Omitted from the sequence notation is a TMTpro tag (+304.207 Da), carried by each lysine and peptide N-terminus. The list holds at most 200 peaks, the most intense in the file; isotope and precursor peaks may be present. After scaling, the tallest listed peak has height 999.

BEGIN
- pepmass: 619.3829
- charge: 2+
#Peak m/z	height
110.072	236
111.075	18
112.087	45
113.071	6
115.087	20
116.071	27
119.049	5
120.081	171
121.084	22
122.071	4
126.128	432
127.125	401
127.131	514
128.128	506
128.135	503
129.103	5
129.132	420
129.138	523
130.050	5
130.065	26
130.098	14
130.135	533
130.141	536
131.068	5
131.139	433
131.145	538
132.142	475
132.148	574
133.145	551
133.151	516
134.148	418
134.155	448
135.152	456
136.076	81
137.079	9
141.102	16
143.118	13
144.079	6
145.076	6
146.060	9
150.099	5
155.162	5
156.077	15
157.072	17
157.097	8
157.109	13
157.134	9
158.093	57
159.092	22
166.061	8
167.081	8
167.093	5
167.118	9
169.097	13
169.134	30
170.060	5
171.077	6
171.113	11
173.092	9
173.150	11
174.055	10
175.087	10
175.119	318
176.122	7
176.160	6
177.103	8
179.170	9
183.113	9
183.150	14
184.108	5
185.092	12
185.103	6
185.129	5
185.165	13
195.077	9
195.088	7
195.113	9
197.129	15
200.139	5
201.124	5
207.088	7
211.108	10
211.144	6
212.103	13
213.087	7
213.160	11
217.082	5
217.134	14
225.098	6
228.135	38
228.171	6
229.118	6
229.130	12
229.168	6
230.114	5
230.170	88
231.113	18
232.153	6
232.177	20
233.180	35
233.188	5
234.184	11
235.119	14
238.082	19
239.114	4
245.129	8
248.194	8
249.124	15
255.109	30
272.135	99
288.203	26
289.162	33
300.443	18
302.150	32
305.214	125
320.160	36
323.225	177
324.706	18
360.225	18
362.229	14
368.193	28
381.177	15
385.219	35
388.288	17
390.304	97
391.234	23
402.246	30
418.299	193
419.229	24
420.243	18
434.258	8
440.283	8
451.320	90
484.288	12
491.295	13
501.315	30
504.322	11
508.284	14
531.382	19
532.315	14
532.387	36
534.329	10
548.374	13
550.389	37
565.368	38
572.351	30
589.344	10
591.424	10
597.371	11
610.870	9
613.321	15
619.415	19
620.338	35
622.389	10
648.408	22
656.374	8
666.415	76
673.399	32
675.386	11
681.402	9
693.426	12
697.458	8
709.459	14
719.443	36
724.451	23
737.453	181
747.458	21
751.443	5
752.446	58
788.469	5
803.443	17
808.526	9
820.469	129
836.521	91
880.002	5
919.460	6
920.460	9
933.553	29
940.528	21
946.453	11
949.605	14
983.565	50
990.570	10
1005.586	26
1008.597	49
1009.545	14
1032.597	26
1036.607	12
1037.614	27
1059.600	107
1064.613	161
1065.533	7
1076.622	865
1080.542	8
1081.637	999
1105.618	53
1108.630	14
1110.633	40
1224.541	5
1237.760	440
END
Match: IFTAVLNR
Match probability: 99%
PTMs: only the fixed ones; Molecular formula: C51[13C]7H97N13[15N]2O14; Bond coverage: 7 of 7; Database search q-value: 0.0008; Measured neutral mass: 1236.751 Da; Stretches of unproven order: none
Ions assigned:
m/z 132.148: reporter ion
m/z 133.145: reporter ion
m/z 131.145: reporter ion
m/z 130.141: reporter ion
m/z 130.135: reporter ion
m/z 129.138: reporter ion
m/z 133.151: reporter ion
m/z 127.131: reporter ion
m/z 128.128: reporter ion
m/z 128.135: reporter ion
m/z 132.142: reporter ion
m/z 135.152: reporter ion
m/z 134.155: reporter ion
m/z 1237.760: precursor
m/z 131.139: reporter ion
m/z 126.128: reporter ion
m/z 129.132: reporter ion
m/z 134.148: reporter ion
m/z 127.125: reporter ion
m/z 175.119: y1
m/z 418.299: b1
m/z 737.453: b4
m/z 120.081: imm. F
m/z 820.469: y7
m/z 305.214: tag ion
m/z 272.135: y2-NH3
m/z 390.304: a1
m/z 836.521: b5
m/z 666.415: b3
m/z 158.093: y1-NH3
m/z 112.087: imm. R-NH3
m/z 565.368: b2
m/z 320.160: int(FTA)
m/z 719.443: b4-H2O
m/z 385.219: y3-NH3
m/z 289.162: y2
m/z 673.399: y6
m/z 302.150: int(FTA-H2O)
m/z 501.315: y4
m/z 402.246: y3
m/z 572.351: y5
m/z 419.229: int(FTAV)
m/z 121.084: imm. F iso1
m/z 648.408: b3-H2O
m/z 803.443: y7-NH3
m/z 709.459: a4
m/z 949.605: b6
m/z 157.109: y1-H2O
m/z 484.288: y4-NH3
m/z 610.870: precursor-NH3(2+)
m/z 808.526: a5
m/z 656.374: y6-NH3
m/z 176.122: y1 iso1

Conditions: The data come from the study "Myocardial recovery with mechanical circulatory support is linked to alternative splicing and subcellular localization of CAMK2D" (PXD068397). The biological source of the sample is Homo sapiens. The study seeks molecular signatures of myocardial recovery (reverse remodeling) after left ventricular assist device support in heart failure. Paired pre- and post-LVAD myocardial samples from responders and non-responders, plus non-failing control hearts, were profiled by RNA-seq and TMT proteomics and phosphoproteomics, with follow-up in rodent cardiomyocytes and engineered heart tissues. The digestion used trypsin. Recorded on Q Exactive HF-X. Fragment peaks have been charge-reduced to 1+ wherever their charge could be determined.